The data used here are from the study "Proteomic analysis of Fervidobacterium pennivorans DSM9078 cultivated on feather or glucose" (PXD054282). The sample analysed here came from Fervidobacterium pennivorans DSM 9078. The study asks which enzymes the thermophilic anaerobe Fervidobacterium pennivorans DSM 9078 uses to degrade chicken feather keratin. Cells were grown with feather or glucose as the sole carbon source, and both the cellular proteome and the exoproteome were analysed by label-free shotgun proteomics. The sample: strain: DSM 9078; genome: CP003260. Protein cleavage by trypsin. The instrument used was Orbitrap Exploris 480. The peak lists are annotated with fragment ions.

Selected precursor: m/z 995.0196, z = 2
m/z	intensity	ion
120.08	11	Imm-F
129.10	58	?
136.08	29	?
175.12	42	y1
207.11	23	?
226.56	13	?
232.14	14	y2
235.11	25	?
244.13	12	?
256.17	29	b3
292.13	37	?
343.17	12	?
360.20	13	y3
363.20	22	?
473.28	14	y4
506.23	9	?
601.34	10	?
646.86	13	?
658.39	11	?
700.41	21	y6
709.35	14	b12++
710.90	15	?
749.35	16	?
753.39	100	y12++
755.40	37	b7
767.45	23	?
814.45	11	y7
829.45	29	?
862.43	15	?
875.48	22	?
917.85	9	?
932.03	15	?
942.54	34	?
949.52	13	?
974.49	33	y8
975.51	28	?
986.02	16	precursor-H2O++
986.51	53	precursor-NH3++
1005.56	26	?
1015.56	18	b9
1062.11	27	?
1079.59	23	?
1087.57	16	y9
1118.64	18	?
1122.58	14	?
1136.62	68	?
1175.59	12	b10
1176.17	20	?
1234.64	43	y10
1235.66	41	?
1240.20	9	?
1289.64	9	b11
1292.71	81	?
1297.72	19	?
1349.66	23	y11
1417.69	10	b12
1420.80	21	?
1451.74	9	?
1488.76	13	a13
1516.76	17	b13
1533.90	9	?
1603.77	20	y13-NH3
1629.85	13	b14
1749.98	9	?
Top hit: AALIDRDFIC[+57.0215]NQVLQGR 99%
Formula: C85H141N27O26S; Monoisotopic mass: 1988.0262 Da; Matched intensity: 40%; Bonds covered: 13 of 16; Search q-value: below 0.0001; Neutral mass: 1988.025 Da; Stretches of unproven order: A1-L3, I4-D5